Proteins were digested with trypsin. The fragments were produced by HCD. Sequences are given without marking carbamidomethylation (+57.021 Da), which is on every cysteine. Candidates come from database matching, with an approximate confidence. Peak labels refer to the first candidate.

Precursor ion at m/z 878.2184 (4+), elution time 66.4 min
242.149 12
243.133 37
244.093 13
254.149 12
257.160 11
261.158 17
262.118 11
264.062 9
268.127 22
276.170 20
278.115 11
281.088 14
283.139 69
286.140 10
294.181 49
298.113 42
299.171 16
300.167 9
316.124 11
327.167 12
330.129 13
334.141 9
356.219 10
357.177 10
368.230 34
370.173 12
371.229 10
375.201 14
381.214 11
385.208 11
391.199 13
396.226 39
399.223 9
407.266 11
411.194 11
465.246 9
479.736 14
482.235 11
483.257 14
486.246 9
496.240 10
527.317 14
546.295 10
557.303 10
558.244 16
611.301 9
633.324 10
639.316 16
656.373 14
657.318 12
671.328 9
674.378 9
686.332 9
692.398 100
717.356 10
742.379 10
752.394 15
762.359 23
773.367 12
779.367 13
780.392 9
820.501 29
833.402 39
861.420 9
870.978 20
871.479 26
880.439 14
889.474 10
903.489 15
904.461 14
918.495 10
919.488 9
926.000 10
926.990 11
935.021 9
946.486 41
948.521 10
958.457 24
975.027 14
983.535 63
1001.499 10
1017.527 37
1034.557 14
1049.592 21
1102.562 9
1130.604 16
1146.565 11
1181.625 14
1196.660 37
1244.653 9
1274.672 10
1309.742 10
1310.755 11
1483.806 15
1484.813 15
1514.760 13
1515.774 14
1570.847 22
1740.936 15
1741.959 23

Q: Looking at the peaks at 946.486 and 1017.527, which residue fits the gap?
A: With a residue mass of 71.037, alanine (A) matches the gap of 71.041.

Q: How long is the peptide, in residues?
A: Length: 32 residues.

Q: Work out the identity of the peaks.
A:
- 294.18: y2
- 407.27: y3
- 692.40: y6
- 820.50: y7
- 1049.59: y9
- 1196.66: y10
- 1309.74: y11
- 1483.81: y13
- 1570.85: y14
- 1740.94: y16
- 870.98: y16++
- 935.02: y17++
- 983.54: y18++
- 276.17: b2
- 391.20: b3
- 633.32: b5
- 762.36: b6
- 833.40: b7
- 946.49: b8
- 1017.53: b9
- 1130.60: b10
- 1244.65: b11
- 674.38: y6-H2O
- 926.00: y17-H2O++
- 975.03: y18-NH3++
- 1181.63: y22-H2O++
- 557.30: b10-NH3++
- 671.33: b12-NH3++
- 918.50: a8
- 268.13: PST-H2O internal
- 283.14: PQG internal
- 286.14: PST internal
- 298.11: NNS-H2O internal
- 299.17: ALN internal
- 316.12: NNS internal
- 330.13: EEA internal
- 385.21: EAIA internal
- 396.23: PQGL internal
- 399.22: PSTI internal
- 483.26: PQGLS internal
- 546.30: PSTIF internal
- 871.48: y16++ iso1
- 1310.76: y11 iso1
- 1484.81: y13 iso1

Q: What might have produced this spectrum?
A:
* FKDLEEAIALNNSVPQGLSSSIFTQKPSTIFK (very high)

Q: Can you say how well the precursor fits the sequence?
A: -0.2 ppm, based on a calculated m/z of 878.2186.

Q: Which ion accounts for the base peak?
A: At m/z 692.398: y6, corresponding to the last 6 residues (PSTIFK), charge 1+.

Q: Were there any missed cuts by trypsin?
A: 1, located after K2.

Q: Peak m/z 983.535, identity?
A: You are looking at y18++ at m/z 983.535, which corresponds to the last 18 residues (PQGLSSSIFTQKPSTIFK), charge 2+.